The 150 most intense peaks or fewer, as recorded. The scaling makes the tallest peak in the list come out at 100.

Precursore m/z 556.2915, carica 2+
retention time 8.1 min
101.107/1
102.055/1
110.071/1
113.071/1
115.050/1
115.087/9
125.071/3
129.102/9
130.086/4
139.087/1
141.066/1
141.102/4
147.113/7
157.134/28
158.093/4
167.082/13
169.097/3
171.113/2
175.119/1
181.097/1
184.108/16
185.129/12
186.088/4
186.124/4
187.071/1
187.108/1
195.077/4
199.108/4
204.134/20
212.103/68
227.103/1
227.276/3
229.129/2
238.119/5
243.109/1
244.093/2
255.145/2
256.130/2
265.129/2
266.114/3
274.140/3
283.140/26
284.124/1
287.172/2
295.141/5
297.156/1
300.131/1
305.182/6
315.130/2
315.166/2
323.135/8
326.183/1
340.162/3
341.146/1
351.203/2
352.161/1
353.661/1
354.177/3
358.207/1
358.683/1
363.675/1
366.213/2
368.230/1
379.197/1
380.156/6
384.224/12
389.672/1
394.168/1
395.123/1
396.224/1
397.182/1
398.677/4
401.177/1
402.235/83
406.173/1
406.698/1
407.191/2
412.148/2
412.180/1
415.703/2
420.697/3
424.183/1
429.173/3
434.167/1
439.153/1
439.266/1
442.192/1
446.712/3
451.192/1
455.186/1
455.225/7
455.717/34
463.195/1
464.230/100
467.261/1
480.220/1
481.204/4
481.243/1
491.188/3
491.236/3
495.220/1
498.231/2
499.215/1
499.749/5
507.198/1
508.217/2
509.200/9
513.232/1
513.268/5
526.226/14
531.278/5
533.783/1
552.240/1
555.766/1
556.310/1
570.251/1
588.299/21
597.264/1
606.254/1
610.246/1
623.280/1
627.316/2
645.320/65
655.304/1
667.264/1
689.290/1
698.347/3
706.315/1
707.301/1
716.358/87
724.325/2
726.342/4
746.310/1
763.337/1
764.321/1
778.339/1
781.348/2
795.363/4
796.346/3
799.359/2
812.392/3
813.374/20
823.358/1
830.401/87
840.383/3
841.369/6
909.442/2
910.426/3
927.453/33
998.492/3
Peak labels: y1 (147.113), y2 (204.134), y3 (305.182), y4 (402.235), y5 (531.278), y6 (588.299), y7 (645.320), y8 (716.358), y8(2+) (358.683), y9 (830.401), y9(2+) (415.703), y10 (927.453), y10(2+) (464.230), y11 (998.492), y11(2+) (499.749), b2 (185.129), b4 (396.224), b5 (467.261), y1-18 (129.102), y1-17 (130.086), y2-18 (186.124), y2-17 (187.108), y3-18 (287.172), y4-18 (384.224), y5-18 (513.268), y7-18 (627.316), y8-18 (698.347), y9-18 (812.392), y9-17 (813.374), y9-18(2+) (406.698), y9-17(2+) (407.191), y10-18 (909.442), y10-17 (910.426), y10-18(2+) (455.225), y10-17(2+) (455.717), y11-17(2+) (491.236), b4-17 (379.197), a2 (157.134), a4 (368.230), a5 (439.266), int GG (115.050), int AP-28 (141.102), int NA-28 (158.093), int AP (169.097), int PT-28 (171.113), int PT-18 (181.097), int PN-28 (184.108), int NA (186.088), int GE (187.071), int PT (199.108), int PN (212.103), int EP (227.103), int PTG-18 (238.119), int NAG (243.109), int GGE (244.093), int PTG (256.130), int GEP-18 (266.114), int APN (283.140), int GEP (284.124), int NAGG (300.131), int AGGE (315.130), int PNAG (340.162), int GGEP (341.146), int APNA (354.177), int PNAGG (397.182), int PNAGGE (526.226), K immonium (101.107), E immonium (102.055)
Putative IDs:
  LAPNAGGEPTGK, 99%
Error: +1.4 ppm
Matched intensity: 84%
Backbone bonds with an ion: 11 of 11
Cleavage: one end was not made by the enzyme
Order not fixed by the main ion series: none

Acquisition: The enzyme used for digestion was trypsin. MS/MS fragmentation: HCD.